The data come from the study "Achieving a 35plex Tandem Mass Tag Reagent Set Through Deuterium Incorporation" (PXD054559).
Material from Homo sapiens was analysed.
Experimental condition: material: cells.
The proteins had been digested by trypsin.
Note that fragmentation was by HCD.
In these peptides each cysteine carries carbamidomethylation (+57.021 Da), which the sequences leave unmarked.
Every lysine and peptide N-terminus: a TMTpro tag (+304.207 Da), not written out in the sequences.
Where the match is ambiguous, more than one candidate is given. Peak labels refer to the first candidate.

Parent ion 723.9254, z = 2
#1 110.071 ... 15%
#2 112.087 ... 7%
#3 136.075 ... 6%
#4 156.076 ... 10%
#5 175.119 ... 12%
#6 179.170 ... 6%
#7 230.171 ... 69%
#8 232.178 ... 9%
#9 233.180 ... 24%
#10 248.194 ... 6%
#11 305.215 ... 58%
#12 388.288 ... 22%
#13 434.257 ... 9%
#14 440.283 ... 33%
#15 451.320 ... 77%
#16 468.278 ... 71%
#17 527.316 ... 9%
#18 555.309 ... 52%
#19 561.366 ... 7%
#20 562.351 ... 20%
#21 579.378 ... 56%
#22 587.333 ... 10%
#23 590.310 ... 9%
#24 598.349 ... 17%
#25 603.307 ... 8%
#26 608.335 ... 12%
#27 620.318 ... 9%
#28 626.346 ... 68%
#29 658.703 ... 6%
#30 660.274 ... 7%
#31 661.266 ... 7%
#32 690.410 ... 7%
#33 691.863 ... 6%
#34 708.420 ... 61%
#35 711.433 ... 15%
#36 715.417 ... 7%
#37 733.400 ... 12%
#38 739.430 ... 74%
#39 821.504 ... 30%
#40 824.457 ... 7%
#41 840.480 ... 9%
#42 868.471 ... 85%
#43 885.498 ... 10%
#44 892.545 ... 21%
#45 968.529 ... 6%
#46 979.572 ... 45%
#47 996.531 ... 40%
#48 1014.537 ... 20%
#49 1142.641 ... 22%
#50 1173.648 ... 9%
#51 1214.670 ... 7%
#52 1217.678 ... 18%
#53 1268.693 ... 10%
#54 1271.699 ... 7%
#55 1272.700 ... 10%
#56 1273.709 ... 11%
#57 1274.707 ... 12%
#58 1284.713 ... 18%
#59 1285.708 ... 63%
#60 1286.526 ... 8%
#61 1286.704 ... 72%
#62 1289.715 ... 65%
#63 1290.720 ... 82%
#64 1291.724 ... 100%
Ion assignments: 136.075 immonium Y, 305.215 cleaved tag, 440.283 a1, 451.320 y1, 468.278 b1, 527.316 a2, 555.309 b2, 561.366 y2-H2O, 562.351 y2-NH3, 579.378 y2, 598.349 a3, 608.335 b3-H2O, 626.346 b3, 690.410 y3-H2O, 708.420 y3, 711.433 a4, 715.417 precursor-NH3++, 739.430 b4, 821.504 y4, 840.480 a5, 868.471 b5, 892.545 y5, 968.529 a6, 979.572 y6, 996.531 b6
Assignment: YSALEQK
Match confidence: secure
Bond coverage: 6 of 6
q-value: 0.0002
Neutral mass: 1445.836 Da
Residues the ladder does not order: none